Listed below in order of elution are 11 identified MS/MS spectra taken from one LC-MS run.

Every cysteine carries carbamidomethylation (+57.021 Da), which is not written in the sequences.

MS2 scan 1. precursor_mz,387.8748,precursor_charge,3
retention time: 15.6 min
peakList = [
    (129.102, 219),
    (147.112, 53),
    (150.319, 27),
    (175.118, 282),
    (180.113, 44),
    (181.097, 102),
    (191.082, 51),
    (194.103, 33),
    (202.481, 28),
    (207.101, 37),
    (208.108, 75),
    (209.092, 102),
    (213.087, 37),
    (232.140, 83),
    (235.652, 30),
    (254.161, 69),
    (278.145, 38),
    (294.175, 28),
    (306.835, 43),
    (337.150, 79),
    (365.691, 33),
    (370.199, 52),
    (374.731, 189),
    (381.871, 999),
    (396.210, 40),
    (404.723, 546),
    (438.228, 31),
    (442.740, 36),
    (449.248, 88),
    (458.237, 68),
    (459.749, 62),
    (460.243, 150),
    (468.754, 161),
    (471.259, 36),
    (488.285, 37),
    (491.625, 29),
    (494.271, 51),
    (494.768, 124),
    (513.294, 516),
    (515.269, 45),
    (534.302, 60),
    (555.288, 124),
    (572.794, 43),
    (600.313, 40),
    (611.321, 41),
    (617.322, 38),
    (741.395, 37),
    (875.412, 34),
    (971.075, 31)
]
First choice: QPQPRPPEGR
Probability correct: 99%
Lower-ranked matches: none
Identified fragments: 381.87 [parent-H2O 3+], 404.72 [y7 2+], 175.12 [y1], 468.75 [y8 2+], 460.24 [y8-NH3 2+], 555.29 [y5], 181.10 [y3 2+], 209.09 [b2-NH3], 232.14 [y2], 337.15 [b3-NH3], 208.11 [b2-H2O], 254.16 [PR internal], 458.24 [y4], 459.75 [y8-H2O 2+], 396.21 [y7-NH3 2+], 278.15 [y5 2+]

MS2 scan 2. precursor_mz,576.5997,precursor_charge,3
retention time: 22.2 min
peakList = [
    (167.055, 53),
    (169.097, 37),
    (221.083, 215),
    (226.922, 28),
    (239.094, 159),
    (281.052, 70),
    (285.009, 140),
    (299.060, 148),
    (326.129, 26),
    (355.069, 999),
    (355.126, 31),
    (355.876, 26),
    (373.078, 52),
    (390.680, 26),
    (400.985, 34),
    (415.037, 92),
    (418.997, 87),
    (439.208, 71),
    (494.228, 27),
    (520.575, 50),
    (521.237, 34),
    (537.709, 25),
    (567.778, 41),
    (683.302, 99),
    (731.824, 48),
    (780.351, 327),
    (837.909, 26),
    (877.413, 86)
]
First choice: APPPGSESQPPPCHGGR
Probability correct: 90%
Lower-ranked matches: none
Identified fragments: 780.35 [y7], 683.30 [y6], 877.41 [y8], 439.21 [y8 2+], 731.82 [y14 2+], 169.10 [b2], 390.68 [y7 2+]

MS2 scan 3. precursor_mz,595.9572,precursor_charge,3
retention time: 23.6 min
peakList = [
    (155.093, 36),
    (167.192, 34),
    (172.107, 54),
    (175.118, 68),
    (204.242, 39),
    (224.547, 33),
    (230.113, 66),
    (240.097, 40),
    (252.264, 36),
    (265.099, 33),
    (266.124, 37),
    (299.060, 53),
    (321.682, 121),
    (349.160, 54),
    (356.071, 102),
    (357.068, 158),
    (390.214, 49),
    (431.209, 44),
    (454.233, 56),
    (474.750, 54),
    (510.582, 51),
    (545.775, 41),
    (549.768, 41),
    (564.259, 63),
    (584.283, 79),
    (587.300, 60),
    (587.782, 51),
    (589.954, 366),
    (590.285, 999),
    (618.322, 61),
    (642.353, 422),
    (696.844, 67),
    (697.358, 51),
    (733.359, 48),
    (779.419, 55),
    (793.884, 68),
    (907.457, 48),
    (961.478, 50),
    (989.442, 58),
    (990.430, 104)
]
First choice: QAGHEEVQQHPEQLR
Probability correct: 90%
Lower-ranked matches: none
Identified fragments: 590.29 [parent-NH3 3+], 642.35 [y5], 589.95 [parent-H2O 3+], 321.68 [y5 2+], 990.43 [b9-NH3], 793.88 [y13 2+], 175.12 [y1], 696.84 [y11 2+], 989.44 [b9-H2O], 454.23 [y7 2+], 779.42 [y6], 172.11 [a2], 510.58 [y12 3+], 390.21 [y6 2+], 907.46 [y7], 240.10 [b3-NH3], 266.12 [QH internal]

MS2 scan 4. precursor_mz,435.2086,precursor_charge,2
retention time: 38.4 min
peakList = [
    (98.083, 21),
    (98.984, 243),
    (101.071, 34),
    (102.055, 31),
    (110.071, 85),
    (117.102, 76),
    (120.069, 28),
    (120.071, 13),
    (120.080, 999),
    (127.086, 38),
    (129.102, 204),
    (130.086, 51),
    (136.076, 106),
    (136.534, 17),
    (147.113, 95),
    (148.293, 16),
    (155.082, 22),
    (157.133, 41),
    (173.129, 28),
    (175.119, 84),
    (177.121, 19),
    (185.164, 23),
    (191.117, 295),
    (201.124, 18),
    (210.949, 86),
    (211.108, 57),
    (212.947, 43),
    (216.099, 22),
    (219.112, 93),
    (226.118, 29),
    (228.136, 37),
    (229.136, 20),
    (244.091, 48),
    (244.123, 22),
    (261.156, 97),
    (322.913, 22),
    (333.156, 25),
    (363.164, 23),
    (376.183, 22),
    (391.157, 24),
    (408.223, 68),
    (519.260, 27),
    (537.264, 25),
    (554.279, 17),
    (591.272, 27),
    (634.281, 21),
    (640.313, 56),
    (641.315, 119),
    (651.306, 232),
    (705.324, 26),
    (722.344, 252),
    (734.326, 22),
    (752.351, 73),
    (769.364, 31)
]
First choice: FANEFNK
Probability correct: 99%
Lower-ranked matches: none
Identified fragments: 120.08 [immonium F], 191.12 [a2], 722.34 [y6], 651.31 [y5], 129.10 [y1-H2O], 261.16 [y2], 147.11 [y1], 219.11 [b2], 408.22 [y3], 130.09 [y1-NH3], 244.09 [NE internal], 102.06 [immonium E], 519.26 [y4-H2O], 705.32 [y6-NH3], 333.16 [b3], 537.26 [y4], 391.16 [NEF internal], 216.10 [NE-CO internal], 634.28 [y5-NH3]

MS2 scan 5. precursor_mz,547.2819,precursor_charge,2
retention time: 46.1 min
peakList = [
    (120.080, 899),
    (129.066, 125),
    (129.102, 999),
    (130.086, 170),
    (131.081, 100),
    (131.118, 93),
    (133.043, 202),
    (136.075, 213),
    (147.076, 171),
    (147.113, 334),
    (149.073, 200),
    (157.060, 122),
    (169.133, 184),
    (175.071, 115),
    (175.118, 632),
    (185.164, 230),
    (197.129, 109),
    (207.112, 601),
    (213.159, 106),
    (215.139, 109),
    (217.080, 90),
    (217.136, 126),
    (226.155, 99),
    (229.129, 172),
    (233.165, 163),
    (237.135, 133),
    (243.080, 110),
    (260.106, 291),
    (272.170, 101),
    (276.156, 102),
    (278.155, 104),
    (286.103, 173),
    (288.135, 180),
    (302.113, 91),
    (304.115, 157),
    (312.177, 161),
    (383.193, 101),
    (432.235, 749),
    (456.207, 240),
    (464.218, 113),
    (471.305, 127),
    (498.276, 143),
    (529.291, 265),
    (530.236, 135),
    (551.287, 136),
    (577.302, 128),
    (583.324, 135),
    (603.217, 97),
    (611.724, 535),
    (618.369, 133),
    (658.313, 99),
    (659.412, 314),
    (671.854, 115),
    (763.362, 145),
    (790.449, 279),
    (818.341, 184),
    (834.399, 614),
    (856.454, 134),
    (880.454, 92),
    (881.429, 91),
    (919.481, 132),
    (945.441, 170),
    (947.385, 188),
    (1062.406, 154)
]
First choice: SSEMIINTAK
Probability correct: 90%
Lower-ranked matches: none
Identified fragments: 129.10 [y1-H2O], 147.11 [y1], 659.41 [y6], 790.45 [y7], 529.29 [y5-NH3], 286.10 [b3-H2O], 147.08 [a2], 130.09 [y1-NH3], 304.12 [b3], 530.24 [b5-H2O], 919.48 [y8], 157.06 [b2-H2O], 175.07 [b2]
Likely co-fragmented peptide: GTFICDECCSVHR, 3+, precursor 547.56. Ions: 175.12 [y1], 312.18 [y2], 498.28 [y4], 658.31 [y5], 818.34 [y6], 947.39 [y7], 1062.41 [y8]

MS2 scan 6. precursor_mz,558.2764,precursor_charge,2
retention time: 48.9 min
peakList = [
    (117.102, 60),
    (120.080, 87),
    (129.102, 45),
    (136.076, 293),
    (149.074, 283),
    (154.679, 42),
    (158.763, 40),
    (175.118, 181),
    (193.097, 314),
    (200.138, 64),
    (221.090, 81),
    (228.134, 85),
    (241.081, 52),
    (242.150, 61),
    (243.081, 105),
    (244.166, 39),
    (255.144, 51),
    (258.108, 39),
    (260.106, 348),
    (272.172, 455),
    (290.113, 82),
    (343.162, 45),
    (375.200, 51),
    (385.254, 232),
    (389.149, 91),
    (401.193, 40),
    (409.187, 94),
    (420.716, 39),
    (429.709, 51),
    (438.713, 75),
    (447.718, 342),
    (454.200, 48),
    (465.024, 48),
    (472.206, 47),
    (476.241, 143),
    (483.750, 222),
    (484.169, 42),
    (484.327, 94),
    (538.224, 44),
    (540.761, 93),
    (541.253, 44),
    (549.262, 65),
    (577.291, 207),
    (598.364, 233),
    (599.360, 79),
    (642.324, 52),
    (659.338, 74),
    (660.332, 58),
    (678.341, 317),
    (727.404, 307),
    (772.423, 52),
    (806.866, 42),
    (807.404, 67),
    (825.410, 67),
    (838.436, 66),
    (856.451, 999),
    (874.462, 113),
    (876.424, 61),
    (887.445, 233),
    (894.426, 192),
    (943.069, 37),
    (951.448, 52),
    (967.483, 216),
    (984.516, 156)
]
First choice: MQEENVIPR
Probability correct: 99%
Lower-ranked matches: none
Identified fragments: 856.45 [y7], 272.17 [y2], 260.11 [b2], 727.40 [y6], 598.36 [y5], 385.25 [y3], 483.75 [y8-H2O 2+], 967.48 [y8-NH3], 175.12 [y1], 984.52 [y8], 243.08 [b2-NH3], 484.33 [y4], 389.15 [b3], 838.44 [y7-H2O], 255.14 [y2-NH3], 472.21 [EENV internal], 343.16 [ENV internal], 258.11 [QE internal]

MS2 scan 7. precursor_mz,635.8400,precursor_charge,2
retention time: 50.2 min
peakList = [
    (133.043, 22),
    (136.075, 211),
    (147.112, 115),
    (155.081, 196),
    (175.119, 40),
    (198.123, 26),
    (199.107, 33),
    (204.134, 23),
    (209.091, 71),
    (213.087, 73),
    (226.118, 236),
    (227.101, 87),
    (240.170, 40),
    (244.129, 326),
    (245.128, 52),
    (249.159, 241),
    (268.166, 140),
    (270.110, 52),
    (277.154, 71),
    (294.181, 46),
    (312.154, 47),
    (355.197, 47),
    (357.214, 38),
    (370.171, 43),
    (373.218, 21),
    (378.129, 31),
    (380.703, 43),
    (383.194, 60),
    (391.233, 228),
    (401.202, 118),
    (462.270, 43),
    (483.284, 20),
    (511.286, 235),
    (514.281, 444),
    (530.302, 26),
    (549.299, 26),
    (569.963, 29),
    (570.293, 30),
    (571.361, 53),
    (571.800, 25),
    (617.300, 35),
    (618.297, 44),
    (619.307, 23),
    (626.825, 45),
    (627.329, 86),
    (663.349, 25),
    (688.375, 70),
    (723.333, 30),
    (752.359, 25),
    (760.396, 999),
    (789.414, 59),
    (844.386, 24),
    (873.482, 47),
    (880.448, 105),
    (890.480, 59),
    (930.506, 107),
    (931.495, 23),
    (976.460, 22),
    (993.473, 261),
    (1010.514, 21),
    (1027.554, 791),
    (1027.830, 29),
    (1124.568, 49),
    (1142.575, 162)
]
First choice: KDPGIPNSAPFK
Probability correct: 99%
Lower-ranked matches: none
Identified fragments: 760.40 [y7], 1027.55 [y10], 514.28 [y10 2+], 244.13 [b2], 226.12 [b2-H2O], 511.29 [b5], 391.23 [y3], 155.08 [PG internal], 1142.58 [y11], 268.17 [PGI internal], 147.11 [y1], 930.51 [y9], 880.45 [b9], 227.10 [b2-NH3], 627.33 [parent-NH3 2+], 213.09 [DP internal], 277.15 [y2-NH3], 383.19 [DPGI internal], 270.11 [DPG internal], 245.13 [PF internal], 1124.57 [b11], 873.48 [y8], 294.18 [y2], 380.70 [y7 2+], 370.17 [PNSA internal], 462.27 [y4], 549.30 [y5], 663.35 [y6], 571.80 [y11 2+]

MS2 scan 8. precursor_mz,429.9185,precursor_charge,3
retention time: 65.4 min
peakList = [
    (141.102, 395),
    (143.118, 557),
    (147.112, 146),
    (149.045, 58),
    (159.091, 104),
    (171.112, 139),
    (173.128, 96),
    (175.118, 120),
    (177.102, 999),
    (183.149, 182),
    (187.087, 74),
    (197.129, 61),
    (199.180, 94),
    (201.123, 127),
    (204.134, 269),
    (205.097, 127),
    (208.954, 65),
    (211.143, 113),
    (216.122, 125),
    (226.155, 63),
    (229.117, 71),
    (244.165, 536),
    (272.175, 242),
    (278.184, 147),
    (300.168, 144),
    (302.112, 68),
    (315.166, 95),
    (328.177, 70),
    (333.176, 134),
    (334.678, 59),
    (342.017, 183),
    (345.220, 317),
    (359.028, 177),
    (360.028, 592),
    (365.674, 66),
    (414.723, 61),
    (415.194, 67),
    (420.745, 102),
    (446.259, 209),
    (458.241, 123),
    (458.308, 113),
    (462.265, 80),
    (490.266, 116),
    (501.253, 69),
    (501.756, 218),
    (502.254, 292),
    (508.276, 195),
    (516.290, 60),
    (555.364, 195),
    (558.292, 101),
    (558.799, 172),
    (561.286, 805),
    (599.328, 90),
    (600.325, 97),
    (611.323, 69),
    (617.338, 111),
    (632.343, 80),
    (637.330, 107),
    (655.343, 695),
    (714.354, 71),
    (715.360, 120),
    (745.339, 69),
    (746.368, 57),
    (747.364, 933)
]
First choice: KNIFETPIVAR
Probability correct: 90%
Lower-ranked matches: none
Identified fragments: 345.22 [y3], 555.36 [y5], 278.18 [y5 2+], 175.12 [y1], 458.31 [y4], 632.34 [b5]

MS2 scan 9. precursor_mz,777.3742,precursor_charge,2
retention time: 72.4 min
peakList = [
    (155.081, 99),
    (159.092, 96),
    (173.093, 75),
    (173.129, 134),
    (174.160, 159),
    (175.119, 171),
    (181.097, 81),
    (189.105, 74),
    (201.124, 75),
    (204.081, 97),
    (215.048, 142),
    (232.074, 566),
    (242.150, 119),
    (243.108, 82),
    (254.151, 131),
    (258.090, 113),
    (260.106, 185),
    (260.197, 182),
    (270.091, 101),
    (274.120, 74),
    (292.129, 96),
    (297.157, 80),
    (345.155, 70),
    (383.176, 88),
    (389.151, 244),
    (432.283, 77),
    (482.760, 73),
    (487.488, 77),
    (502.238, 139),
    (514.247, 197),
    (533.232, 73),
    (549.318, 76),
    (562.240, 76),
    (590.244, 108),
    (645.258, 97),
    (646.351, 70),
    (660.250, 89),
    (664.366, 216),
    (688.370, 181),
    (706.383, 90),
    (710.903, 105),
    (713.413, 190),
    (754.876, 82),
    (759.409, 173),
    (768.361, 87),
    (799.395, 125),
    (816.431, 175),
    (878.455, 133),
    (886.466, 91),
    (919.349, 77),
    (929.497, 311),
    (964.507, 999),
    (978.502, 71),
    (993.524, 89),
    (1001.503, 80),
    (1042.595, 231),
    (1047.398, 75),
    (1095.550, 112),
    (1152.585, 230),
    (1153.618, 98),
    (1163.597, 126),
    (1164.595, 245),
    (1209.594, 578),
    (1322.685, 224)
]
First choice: ACLGGMPSNAYTAIK
Probability correct: 99%
Lower-ranked matches: none
Identified fragments: 964.51 [y9], 1209.59 [y12], 232.07 [b2], 1152.59 [y11], 1322.69 [y13], 260.20 [y2], 1095.55 [y10], 590.24 [b6], 204.08 [a2], 768.36 [parent-H2O 2+], 432.28 [y4], 533.23 [PSNAY internal], 482.76 [y9 2+], 345.16 [b3]

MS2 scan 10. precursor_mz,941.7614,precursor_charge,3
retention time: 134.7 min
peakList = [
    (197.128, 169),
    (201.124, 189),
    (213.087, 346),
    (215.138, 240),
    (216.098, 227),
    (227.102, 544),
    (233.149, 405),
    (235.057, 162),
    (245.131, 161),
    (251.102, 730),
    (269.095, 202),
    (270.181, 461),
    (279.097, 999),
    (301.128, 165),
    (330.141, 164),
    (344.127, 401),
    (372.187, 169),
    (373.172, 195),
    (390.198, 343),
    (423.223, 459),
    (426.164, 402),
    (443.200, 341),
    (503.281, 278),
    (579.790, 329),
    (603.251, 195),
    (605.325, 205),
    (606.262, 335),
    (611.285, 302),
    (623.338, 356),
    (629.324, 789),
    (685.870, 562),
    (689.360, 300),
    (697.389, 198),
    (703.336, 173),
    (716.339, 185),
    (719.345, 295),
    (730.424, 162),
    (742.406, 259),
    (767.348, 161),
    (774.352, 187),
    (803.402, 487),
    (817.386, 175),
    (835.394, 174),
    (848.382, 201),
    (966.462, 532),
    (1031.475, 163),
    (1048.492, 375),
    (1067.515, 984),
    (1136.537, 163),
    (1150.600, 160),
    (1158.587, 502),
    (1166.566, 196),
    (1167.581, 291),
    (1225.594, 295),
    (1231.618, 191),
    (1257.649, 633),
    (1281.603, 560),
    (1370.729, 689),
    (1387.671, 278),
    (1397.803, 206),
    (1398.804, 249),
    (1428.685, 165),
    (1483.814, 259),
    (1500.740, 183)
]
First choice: SVPDMVYLGSMTNFDVTYNWIQDK
Probability correct: 90%
Lower-ranked matches: none
Identified fragments: 1067.52 [y8], 966.46 [y7], 803.40 [y6], 344.13 [PDM internal], 390.20 [y3], 606.26 [PDMVY internal], 611.29 [b6-H2O], 689.36 [y5], 719.35 [PDMVYL internal], 503.28 [y4], 373.17 [y3-NH3], 774.35 [b7-H2O], 372.19 [y3-H2O], 1428.69 [y11], 1031.48 [b10-H2O]

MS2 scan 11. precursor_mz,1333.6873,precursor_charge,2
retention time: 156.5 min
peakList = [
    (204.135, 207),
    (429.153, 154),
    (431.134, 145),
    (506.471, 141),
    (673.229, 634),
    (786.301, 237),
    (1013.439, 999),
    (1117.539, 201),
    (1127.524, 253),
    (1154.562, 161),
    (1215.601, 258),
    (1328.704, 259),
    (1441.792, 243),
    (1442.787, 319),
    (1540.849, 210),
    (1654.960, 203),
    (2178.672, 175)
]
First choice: [+42.0106]-AADEDELNLLVIIVDTNPIWWGK
Probability correct: 90%
Lower-ranked matches: none
Identified fragments: 1013.44 [b9], 673.23 [b6], 1442.79 [y12 13C], 1328.70 [y11], 1215.60 [y10], 1441.79 [y12], 786.30 [b7], 1540.85 [y13], 204.14 [y2]

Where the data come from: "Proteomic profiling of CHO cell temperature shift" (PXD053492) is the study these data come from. The sample material stems from Cricetulus griseus. The sample: strain: CHO-K1 (monoclonal antibody producing); material: cells; medium: SFM-II; treatment: temperature shift to 31 °C. Digestion protease: trypsin. Fragmentation: HCD; instrument: Orbitrap Eclipse.